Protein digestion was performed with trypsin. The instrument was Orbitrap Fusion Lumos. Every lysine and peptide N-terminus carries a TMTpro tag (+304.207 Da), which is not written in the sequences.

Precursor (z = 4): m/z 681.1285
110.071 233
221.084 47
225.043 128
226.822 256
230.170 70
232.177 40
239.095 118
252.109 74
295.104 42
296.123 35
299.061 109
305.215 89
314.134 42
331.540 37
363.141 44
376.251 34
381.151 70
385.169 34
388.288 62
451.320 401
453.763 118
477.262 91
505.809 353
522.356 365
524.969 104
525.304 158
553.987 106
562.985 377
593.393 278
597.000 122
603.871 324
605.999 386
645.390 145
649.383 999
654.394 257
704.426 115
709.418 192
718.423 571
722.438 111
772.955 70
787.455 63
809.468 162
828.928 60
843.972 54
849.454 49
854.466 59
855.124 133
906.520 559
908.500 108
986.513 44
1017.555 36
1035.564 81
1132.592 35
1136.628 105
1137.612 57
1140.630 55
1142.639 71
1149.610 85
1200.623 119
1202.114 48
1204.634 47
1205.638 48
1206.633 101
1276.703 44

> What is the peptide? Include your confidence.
{"GDKTPVTQHNEPSEAAK": "almost certain"}

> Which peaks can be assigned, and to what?
ion	m/z
y1	451.32
y2	522.36
y3	593.39
y4	722.44
y5	809.47
y6	906.52
y6^2	453.76
y7	1035.56
y8	1149.61
b2	477.26
b4^2	505.81
b6^2	603.87
b7^2	654.39
b8^2	718.42
b9^3	524.97
b10^2	843.97
b10^3	562.99
b11^2	908.50
b11^3	606.00
y4-18	704.43
y7-18	1017.56
b7-18^2	645.39
b8-18^2	709.42
int(HN)	252.11
int(EPS-18)	296.12
int(EPS)	314.13
int(HNE-18)	363.14
int(HNE)	381.15
int(PSEA)	385.17
int(DKT)	649.38
immonium H	110.07
whole tag	305.22
b9^3+i	525.30

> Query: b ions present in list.
b2, b4, b6, b7, b8, b9, b10 and b11.

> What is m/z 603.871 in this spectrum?
m/z 603.871 is b6^2: the first 6 residues (GDKTPV), charge 2+.

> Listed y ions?
y1, y2, y3, y4, y5, y6, y7 and y8.

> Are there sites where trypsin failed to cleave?
It contains 1, located after K3.